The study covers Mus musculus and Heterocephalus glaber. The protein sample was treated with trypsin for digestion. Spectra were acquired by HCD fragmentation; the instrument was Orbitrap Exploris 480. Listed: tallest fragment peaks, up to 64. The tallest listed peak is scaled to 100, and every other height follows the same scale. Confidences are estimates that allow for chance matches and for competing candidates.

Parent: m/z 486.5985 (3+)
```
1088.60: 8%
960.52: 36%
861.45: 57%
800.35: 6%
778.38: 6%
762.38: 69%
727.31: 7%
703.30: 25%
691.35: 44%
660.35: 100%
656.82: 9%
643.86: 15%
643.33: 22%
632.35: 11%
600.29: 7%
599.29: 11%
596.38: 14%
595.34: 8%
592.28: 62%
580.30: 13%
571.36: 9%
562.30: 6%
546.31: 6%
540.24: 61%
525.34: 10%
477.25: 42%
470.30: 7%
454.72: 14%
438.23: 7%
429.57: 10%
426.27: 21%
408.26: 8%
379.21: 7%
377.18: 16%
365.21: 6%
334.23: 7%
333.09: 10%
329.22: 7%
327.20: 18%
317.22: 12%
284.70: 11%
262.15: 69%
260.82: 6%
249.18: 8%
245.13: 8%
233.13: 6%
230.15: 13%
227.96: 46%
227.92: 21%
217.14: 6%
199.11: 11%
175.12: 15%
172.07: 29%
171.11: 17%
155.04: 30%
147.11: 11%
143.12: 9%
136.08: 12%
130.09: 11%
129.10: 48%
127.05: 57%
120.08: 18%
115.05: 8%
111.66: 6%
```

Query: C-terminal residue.
K, that is, lysine.

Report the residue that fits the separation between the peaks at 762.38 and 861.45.
The match is valine (V): gap 99.07, residue mass 99.07.

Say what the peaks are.
y1+ 147.11, y3+ 317.22, y4+ 477.25, y5+ 592.28, y6+ 691.35, y7+ 762.38, y8+ 861.45, y9+ 960.52, y10+ 1088.60, y11++ 595.34, y12++ 643.86, y12+++ 429.57, b2+ 172.07, y1-H2O+ 129.10, y1-NH3+ 130.09, b2-NH3+ 155.04, b6-NH3+ 580.30, internal PTK 327.20, internal TKV 329.22, internal DC(+57.02)G 333.09, internal PTKV 426.27, internal PTKVV 525.34, internal PTKVVA 596.38

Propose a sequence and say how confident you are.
{"GNPTKVVAVDC(+57.02)GIK": "99%"}
Probably co-isolated: FLRENPYYDSR, charge 3, m/z 487.24; its peaks: y1+ 175.12, y2+ 262.15, y3+ 377.18, y4+ 540.24, b4+ 546.31, b5+ 660.35, y5+ 703.30